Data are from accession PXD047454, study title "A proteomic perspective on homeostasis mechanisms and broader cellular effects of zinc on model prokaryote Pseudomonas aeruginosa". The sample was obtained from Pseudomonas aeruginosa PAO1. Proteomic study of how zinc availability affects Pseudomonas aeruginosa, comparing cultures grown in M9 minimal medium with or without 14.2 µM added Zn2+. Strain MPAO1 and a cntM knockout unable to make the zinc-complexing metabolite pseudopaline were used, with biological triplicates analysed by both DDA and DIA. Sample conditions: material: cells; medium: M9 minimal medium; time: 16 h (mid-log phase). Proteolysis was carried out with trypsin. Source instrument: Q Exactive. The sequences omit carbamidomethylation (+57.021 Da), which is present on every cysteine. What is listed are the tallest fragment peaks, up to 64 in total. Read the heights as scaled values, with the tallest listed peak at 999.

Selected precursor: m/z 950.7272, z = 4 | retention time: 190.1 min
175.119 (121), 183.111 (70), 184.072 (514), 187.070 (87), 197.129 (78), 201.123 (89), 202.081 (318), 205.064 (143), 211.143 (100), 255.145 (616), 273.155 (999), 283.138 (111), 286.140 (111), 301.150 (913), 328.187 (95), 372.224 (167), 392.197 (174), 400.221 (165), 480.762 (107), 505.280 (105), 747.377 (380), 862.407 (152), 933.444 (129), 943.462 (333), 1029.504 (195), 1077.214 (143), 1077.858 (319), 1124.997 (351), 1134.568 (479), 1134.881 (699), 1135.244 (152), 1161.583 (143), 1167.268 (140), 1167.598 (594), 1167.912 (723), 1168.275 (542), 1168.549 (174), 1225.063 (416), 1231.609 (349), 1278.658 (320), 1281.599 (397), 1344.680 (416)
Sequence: GSGVVTAADIQLDHDVEIINGDHVIANLADNGALNMK
Confidence: 90%
Modifications: none | Elemental formula: C161H263N47O57S | Theoretical neutral mass: 3798.8847 Da | Matched intensity: 41% | Cleavages seen: 10 of 36 | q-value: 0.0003 | Organism: Pseudomonas aeruginosa | Neutral mass: 3798.880 Da | Stretches of unproven order: G1-G3, T6-V24, A26-L28, N31-A33, N35-K37
Assigned peaks: 184.072 [b3-18]; 202.081 [b3]; 273.155 [a4]; 283.138 [b4-18]; 301.150 [b4]; 372.224 [a5]; 392.197 [y3]; 400.221 [b5]; 505.280 [y4]; 747.377 [y7]; 862.407 [y8]; 933.444 [y9]; 1029.504 [y10-17]; 1167.268 [y33^3]; 1231.609 [y12]; 1344.680 [y13]